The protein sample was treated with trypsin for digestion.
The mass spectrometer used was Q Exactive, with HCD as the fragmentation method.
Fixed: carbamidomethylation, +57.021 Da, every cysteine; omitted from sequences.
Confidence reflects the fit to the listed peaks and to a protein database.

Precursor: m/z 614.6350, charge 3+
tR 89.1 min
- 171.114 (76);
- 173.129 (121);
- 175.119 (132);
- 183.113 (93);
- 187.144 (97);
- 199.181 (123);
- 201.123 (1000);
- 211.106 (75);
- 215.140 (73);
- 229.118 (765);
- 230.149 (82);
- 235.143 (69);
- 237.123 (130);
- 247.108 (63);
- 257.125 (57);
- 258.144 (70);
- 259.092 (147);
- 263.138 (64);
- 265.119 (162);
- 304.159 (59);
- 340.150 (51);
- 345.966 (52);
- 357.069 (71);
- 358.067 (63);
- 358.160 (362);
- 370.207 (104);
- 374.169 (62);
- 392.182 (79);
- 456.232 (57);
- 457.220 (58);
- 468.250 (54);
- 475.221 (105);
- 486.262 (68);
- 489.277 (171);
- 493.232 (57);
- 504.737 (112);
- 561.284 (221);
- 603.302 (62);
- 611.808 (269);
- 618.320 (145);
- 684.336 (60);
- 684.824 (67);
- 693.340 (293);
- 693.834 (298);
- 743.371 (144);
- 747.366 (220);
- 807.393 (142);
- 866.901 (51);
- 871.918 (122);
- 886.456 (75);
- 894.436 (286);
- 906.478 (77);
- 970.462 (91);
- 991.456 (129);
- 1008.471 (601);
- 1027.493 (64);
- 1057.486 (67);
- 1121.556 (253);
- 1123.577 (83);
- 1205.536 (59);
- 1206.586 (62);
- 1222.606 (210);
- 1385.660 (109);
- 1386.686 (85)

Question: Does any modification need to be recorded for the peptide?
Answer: No reportable modification.

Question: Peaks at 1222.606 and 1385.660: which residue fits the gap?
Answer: Gap 163.054: tyrosine (Y), residue mass 163.063.

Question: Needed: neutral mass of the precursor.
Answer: 1840.883 Da, where the mass equals 3 times (m/z − 1.00728).

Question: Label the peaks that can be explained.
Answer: 175.119 y1, 187.144 int TL-28, 201.123 a2, 211.106 b2-18, 215.140 int TL, 229.118 b2, 230.149 int KE-28, 235.143 int VY-28, 237.123 int YT-28, 247.108 int YT-18, 258.144 int KE, 259.092 int EE, 263.138 int VY, 265.119 int YT, 304.159 y2, 340.150 b3-18, 358.160 b3, 374.169 int EVY-18, 392.182 int EVY, 489.277 y4, 493.232 int EVYT, 504.737 y8^2, 561.284 y9^2, 603.302 y10-17^2, 611.808 y10^2, 618.320 y5, 684.336 y11-18^2, 684.824 y11-17^2, 693.340 y11^2, 747.366 y6, 807.393 y13^2, 871.918 y14^2, 894.436 y7, 991.456 y8-17, 1008.471 y8, 1121.556 y9, 1206.586 b10-18, 1222.606 y10, 1385.660 y11

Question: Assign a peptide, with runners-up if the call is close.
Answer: VEEVYTLNFEEGKER
Est. probability: 99%
Also possible: -

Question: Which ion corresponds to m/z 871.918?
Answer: The identity of the m/z 871.918 peak is y14^2: the last 14 residues (EEVYTLNFEEGKER), charge 2+.

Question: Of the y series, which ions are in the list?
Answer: y1, y2, y4, y5, y6, y7, y8, y9, y10, y11, y13 and y14.

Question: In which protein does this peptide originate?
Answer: Calcineurin-like phosphoesterase domain-containing protein (aq_684, O66909), residues 235 to 249.